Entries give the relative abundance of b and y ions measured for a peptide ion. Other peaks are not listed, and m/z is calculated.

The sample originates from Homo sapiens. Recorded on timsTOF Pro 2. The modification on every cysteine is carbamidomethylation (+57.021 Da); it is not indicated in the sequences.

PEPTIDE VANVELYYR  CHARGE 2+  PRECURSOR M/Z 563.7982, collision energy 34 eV
picco 285.156 int. 91 = b3
picco 338.182 int. 15 = y2
picco 384.224 int. 32 = b4
picco 501.246 int. 54 = y3
picco 513.267 int. 21 = b5
picco 614.330 int. 44 = y4
picco 743.372 int. 100 = y5
picco 842.441 int. 85 = y6
picco 956.484 int. 67 = y7
picco 1027.521 int. 47 = y8

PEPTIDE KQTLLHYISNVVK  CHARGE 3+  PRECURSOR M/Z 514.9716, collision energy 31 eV
picco 345.250 int. 35 = y3
picco 480.269 int. 100 = y8(2+)
picco 542.811 int. 63 = b9(2+)
picco 584.377 int. 82 = b5
picco 599.833 int. 89 = b10(2+)
picco 659.409 int. 44 = y6
picco 707.906 int. 44 = y12(2+)
picco 721.436 int. 37 = b6
picco 822.472 int. 30 = y7
picco 884.499 int. 70 = b7
picco 959.531 int. 33 = y8
picco 1072.615 int. 14 = y9

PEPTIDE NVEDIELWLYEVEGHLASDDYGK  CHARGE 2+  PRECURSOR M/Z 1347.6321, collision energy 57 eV
picco 458.188 int. 64 = b4
picco 482.225 int. 60 = y4
picco 571.272 int. 92 = b5
picco 684.284 int. 86 = y6
picco 700.315 int. 27 = b6
picco 755.321 int. 73 = y7
picco 813.399 int. 68 = b7
picco 868.405 int. 78 = y8
picco 999.478 int. 43 = b8
picco 1005.464 int. 86 = y9
picco 1062.485 int. 80 = y10
picco 1112.562 int. 100 = b9
picco 1191.528 int. 65 = y11
picco 1419.639 int. 38 = y13

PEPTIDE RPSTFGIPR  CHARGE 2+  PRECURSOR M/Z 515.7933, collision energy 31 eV
picco 442.241 int. 25 = b4
picco 442.277 int. 55 = y4
picco 589.309 int. 75 = b5
picco 589.346 int. 52 = y5
picco 646.331 int. 69 = b6
picco 690.393 int. 71 = y6
picco 759.415 int. 53 = b7
picco 777.425 int. 100 = y7
picco 856.468 int. 32 = b8
picco 874.478 int. 86 = y8

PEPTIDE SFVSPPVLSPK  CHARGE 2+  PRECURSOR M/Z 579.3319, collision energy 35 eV
picco 421.208 int. 100 = b4
picco 444.282 int. 44 = y4
picco 543.350 int. 70 = y5
picco 640.403 int. 67 = y6
picco 737.456 int. 55 = y7
picco 824.488 int. 58 = y8
picco 923.556 int. 56 = y9

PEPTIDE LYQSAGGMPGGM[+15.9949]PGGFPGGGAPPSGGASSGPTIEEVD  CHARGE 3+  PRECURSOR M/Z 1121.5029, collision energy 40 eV
picco 233.113 int. 97 = y2
picco 277.155 int. 6 = b2
picco 491.198 int. 80 = y4
picco 492.245 int. 58 = b4
picco 563.282 int. 66 = b5
picco 604.282 int. 17 = y5
picco 620.304 int. 17 = b6
picco 677.325 int. 62 = b7
picco 802.383 int. 36 = y7
picco 808.366 int. 74 = b8
picco 859.404 int. 58 = y8
picco 946.436 int. 49 = y9
picco 962.440 int. 51 = b10
picco 1033.468 int. 63 = y10
picco 1166.497 int. 100 = b12
picco 1499.686 int. 33 = y16
picco 1524.661 int. 45 = b16
picco 1570.723 int. 29 = y17
picco 1627.745 int. 28 = y18

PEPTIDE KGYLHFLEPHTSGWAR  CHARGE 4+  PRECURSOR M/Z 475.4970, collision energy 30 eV
picco 246.156 int. 14 = y2
picco 300.169 int. 14 = b5(2+)
picco 349.187 int. 14 = b3
picco 373.703 int. 12 = b6(2+)
picco 407.701 int. 17 = y7(2+)
picco 430.245 int. 15 = b7(2+)
picco 432.235 int. 10 = y3
picco 456.228 int. 10 = y8(2+)
picco 462.271 int. 12 = b4
picco 489.257 int. 20 = y4
picco 494.766 int. 13 = b8(2+)
picco 520.749 int. 18 = y9(2+)
picco 543.293 int. 14 = b9(2+)
picco 576.289 int. 100 = y5
picco 577.291 int. 13 = y10(2+)
picco 599.330 int. 22 = b5
picco 650.825 int. 13 = y11(2+)
picco 677.337 int. 66 = y6
picco 719.355 int. 19 = y12(2+)
picco 746.398 int. 5 = b6
picco 814.395 int. 23 = y7
picco 827.412 int. 10 = b14(2+)
picco 859.482 int. 10 = b7
picco 911.448 int. 32 = y8
picco 988.525 int. 12 = b8
picco 1040.491 int. 7 = y9
picco 1153.575 int. 6 = y10
picco 1300.643 int. 8 = y11

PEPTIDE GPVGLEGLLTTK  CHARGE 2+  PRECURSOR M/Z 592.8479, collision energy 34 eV
picco 248.160 int. 13 = y2
picco 254.150 int. 10 = b3
picco 311.171 int. 20 = b4
picco 349.208 int. 30 = y3
picco 424.255 int. 15 = b5
picco 462.292 int. 4 = y4
picco 553.298 int. 19 = b6
picco 575.376 int. 13 = y5
picco 610.320 int. 24 = b7
picco 632.398 int. 15 = y6
picco 723.404 int. 12 = b8
picco 761.440 int. 49 = y7
picco 836.488 int. 13 = b9
picco 874.524 int. 53 = y8
picco 931.546 int. 100 = y9
picco 937.535 int. 5 = b10
picco 1030.614 int. 15 = y10